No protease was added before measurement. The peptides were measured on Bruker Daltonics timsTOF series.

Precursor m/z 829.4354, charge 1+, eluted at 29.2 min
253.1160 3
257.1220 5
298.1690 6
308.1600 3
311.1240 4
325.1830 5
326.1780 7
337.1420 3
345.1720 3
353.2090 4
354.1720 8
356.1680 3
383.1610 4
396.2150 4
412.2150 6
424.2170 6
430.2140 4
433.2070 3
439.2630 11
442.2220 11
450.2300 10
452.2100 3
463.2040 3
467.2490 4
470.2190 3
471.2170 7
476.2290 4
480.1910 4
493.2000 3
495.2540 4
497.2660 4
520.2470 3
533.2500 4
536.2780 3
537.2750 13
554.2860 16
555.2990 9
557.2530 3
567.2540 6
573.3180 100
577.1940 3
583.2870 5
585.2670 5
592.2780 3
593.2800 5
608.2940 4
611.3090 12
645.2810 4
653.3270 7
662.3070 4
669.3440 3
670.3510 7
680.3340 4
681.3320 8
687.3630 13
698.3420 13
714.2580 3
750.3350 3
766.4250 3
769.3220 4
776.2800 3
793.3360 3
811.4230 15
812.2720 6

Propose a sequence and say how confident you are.
1) AANPLSGSL: 0.99

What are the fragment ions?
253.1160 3 unknown
257.1220 5 b3
298.1690 6 internal PLS
308.1600 3 unknown
311.1240 4 unknown
325.1830 5 internal NPL
326.1780 7 a4
337.1420 3 b4-NH3
345.1720 3 y4-H2O
353.2090 4 unknown
354.1720 8 b4
356.1680 3 unknown
383.1610 4 unknown
396.2150 4 internal ANPL
412.2150 6 internal NPLS
424.2170 6 unknown
430.2140 4 unknown
433.2070 3 unknown
439.2630 11 a5
442.2220 11 internal PLSGS
450.2300 10 b5-NH3
452.2100 3 unknown
463.2040 3 unknown
467.2490 4 b5
470.2190 3 unknown
471.2170 7 unknown
476.2290 4 unknown
480.1910 4 unknown
493.2000 3 unknown
495.2540 4 unknown
497.2660 4 unknown
520.2470 3 unknown
533.2500 4 unknown
536.2780 3 b6-H2O
537.2750 13 unknown
554.2860 16 b6
555.2990 9 y6-H2O
557.2530 3 unknown
567.2540 6 unknown
573.3180 100 y6
577.1940 3 unknown
583.2870 5 unknown
585.2670 5 unknown
592.2780 3 unknown
593.2800 5 unknown
608.2940 4 unknown
611.3090 12 b7
645.2810 4 unknown
653.3270 7 unknown
662.3070 4 unknown
669.3440 3 y7-H2O
670.3510 7 a8
680.3340 4 b8-H2O
681.3320 8 unknown
687.3630 13 y7
698.3420 13 b8
714.2580 3 unknown
750.3350 3 unknown
766.4250 3 unknown
769.3220 4 unknown
776.2800 3 unknown
793.3360 3 unknown
811.4230 15 prec-H2O
812.2720 6 unknown

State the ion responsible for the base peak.
The peak at m/z 573.3180 is the ion y6, which here means the last 6 residues (PLSGSL), charge 1+.

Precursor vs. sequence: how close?
Against the calculated m/z of 829.4414, the error is -7.2 ppm.